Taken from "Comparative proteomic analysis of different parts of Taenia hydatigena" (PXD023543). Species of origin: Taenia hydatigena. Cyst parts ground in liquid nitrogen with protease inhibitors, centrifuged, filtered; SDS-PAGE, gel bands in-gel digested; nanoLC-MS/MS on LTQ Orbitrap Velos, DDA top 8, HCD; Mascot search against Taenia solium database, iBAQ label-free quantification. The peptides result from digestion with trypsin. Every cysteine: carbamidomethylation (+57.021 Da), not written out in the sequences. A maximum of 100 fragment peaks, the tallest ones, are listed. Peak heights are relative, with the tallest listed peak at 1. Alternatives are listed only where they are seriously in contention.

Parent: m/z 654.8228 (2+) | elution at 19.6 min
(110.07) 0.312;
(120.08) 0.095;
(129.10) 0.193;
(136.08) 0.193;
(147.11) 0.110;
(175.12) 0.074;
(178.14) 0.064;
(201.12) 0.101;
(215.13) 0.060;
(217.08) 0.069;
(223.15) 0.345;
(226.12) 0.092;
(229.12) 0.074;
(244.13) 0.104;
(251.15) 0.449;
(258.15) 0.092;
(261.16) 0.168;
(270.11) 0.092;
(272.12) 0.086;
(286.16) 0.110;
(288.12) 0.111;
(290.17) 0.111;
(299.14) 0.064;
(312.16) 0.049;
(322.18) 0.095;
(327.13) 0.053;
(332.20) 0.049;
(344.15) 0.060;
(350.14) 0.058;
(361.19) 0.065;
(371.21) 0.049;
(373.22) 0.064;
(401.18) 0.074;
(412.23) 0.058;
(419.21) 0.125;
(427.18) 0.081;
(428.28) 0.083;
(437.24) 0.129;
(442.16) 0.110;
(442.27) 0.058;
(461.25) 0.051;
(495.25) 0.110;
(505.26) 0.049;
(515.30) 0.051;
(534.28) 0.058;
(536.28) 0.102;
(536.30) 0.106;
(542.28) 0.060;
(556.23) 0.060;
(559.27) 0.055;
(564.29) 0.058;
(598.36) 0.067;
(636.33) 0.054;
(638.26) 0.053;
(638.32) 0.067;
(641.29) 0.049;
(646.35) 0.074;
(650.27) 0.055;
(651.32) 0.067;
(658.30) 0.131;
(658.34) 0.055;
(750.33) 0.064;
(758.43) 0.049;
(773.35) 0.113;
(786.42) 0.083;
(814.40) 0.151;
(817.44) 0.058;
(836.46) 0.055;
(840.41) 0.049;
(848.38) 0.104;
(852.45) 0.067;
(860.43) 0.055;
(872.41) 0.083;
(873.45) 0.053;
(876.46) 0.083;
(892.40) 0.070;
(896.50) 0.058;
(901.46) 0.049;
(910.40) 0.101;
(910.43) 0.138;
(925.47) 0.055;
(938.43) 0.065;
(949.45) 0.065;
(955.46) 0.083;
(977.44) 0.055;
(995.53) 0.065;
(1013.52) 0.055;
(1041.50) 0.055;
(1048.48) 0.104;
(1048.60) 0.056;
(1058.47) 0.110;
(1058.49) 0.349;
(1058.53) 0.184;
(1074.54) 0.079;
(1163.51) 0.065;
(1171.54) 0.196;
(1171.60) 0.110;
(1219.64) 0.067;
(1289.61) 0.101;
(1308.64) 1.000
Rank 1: HLWVDYYANK (0.99)
Modified residues: none | Elemental formula: C63H85N15O16 | Precursor error: +0.9 ppm | Explained intensity: 42% | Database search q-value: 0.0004 | Precursor neutral mass: 1307.631 Da | Order not fixed by the main ion series: none
Ion assignments: y1 147.11, y2 261.16, y4 495.25, y6 773.35, y7 872.41, y8 1058.49, y9 1171.60, b2 251.15, b3 437.24, b4 536.30, b5 651.32, b6 814.40, b7 977.44, b8 1048.48, y1-H2O 129.10, y2-NH3 244.13, y5-NH3 641.29, b3-H2O 419.21, a2 223.15, precursor 1308.64, int(WVD) 401.18, int(DYY) 442.16, Y immonium 136.08